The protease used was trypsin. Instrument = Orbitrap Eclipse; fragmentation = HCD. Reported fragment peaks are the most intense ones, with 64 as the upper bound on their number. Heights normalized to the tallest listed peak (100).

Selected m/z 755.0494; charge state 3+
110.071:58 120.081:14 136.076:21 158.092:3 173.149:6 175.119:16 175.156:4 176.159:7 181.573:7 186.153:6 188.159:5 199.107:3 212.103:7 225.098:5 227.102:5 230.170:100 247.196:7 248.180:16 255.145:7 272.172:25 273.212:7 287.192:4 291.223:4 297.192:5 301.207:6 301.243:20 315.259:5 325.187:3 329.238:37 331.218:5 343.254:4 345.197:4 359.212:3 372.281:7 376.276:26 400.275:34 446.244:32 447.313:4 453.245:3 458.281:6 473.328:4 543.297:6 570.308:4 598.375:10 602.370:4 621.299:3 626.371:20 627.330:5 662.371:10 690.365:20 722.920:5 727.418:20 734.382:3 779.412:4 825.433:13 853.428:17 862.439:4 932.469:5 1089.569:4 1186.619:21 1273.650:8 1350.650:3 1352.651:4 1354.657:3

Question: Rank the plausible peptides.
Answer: (tmt)-TDPFYHSPGGLQLYGEPR
Match confidence: 0.99
Runners-up: n/a

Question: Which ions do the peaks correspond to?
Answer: {"110.071": "Imm-H", "120.081": "Imm-F", "136.076": "Imm-Y", "158.092": "y1-NH3", "175.119": "y1", "212.103": "PGG internal", "230.170": "cleaved tag", "255.145": "y2-NH3", "272.172": "y2", "325.187": "PGGL internal", "331.218": "b1", "446.244": "b2", "453.245": "PGGLQ internal", "543.297": "b3", "621.299": "y5", "662.371": "a4", "690.365": "b4", "734.382": "y6", "825.433": "a5", "853.428": "b5", "862.439": "y7", "1089.569": "y10", "1186.619": "y11", "1273.650": "y12"}

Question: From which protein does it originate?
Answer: A kinase anchor protein 9 (Akap9, E9QQ10), residues 3682 to 3699.

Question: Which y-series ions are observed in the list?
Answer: y1, y2, y5, y6, y7, y10, y11 and y12.